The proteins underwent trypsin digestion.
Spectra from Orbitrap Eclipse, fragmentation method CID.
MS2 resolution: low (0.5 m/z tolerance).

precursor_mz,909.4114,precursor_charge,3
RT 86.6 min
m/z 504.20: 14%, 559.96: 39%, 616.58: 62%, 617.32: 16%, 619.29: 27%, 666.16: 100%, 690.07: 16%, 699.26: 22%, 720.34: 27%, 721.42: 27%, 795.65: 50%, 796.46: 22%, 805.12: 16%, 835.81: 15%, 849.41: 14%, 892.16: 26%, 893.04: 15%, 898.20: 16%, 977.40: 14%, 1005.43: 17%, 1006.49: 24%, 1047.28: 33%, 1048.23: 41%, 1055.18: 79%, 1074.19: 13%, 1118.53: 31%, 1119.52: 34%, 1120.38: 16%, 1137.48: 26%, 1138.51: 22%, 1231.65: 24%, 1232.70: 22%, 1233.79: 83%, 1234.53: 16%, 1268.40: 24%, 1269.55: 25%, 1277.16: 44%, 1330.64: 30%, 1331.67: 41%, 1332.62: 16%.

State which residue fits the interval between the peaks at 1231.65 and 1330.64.
Delta = 98.99; match: valine (V) (residue mass 99.07).

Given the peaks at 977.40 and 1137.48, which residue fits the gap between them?
A residue mass of 160.03, that of cysteine (C) with carbamidomethylation, matches the observed gap of 160.08.

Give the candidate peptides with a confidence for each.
{"(+304.21)-YC(+57.02)DFDILVQMC(+57.02)EQTDNQSR": 0.99}

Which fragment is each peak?
y4 (504.20), y5 (619.29), y6 (720.34), y8 (977.40), y9 (1137.48), y10 (1268.40), y11^2+ (699.26), y13^2+ (805.12), b5 (1005.43), b6 (1118.53), b6^2+ (559.96), b7 (1231.65), b8 (1330.64), b10^2+ (795.65), y9 iso1 (1138.51), b7 iso1 (1232.70)

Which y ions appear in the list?
y4, y5, y6, y8, y9, y10, y11 and y13.

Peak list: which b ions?
b5, b6, b7, b8 and b10.